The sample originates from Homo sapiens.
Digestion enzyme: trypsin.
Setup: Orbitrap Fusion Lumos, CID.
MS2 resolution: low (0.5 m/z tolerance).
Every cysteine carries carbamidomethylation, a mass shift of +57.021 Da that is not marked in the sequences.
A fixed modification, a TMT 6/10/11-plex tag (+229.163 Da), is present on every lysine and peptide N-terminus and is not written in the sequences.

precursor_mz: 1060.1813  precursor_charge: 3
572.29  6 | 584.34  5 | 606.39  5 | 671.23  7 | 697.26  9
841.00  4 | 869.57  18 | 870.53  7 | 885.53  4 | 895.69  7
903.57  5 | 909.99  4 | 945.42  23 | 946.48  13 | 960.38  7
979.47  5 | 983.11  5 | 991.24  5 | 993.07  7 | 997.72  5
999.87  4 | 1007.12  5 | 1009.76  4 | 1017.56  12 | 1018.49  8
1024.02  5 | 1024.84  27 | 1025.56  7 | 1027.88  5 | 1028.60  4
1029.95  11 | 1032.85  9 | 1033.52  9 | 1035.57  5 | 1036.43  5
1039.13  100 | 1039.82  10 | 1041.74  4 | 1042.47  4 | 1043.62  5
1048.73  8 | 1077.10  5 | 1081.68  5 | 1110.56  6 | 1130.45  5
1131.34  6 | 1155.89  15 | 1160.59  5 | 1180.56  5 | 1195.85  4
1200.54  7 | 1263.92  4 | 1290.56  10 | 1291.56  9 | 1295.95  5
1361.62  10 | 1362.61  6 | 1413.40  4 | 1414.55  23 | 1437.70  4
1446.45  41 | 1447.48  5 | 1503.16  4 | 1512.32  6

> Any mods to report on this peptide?
Yes. Modification entry: oxidation on M9.

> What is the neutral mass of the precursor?
Subtract 1.00728 from the m/z and multiply the result by 3: 3177.522 Da.

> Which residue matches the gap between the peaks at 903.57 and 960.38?
That is a gap of 56.81, so it matches glycine (G) (residue mass 57.02).

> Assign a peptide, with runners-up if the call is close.
GLLALGDYM[Oxidation]NVQCHACIGGTNVGEDIR
How sure: confident, 99%

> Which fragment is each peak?
572.29,y5-17
584.34,b4
697.26,b5 or b11(2+)
841.00,b13(2+)
869.57,b7
870.53,b7 13C
903.57,y8
945.42,b15(2+)
960.38,y9
1017.56,y10
1018.49,y10 13C
1024.84,b16(2+)
1032.85,b8
1081.68,b17(2+)
1130.45,y11
1155.89,y20(2+)
1290.56,y12
1291.56,y12 13C
1361.62,y13
1362.61,y13 13C
1446.45,b25(2+)

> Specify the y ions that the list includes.
y8, y9, y10, y11, y12, y13 and y20.

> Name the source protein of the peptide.
Eukaryotic initiation factor 4A-III (EIF4A3, P38919), residues 125 to 151.

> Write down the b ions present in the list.
b4, b7, b8, b13, b15, b16, b17 and b25.

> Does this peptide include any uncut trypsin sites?
Missed sites: 0.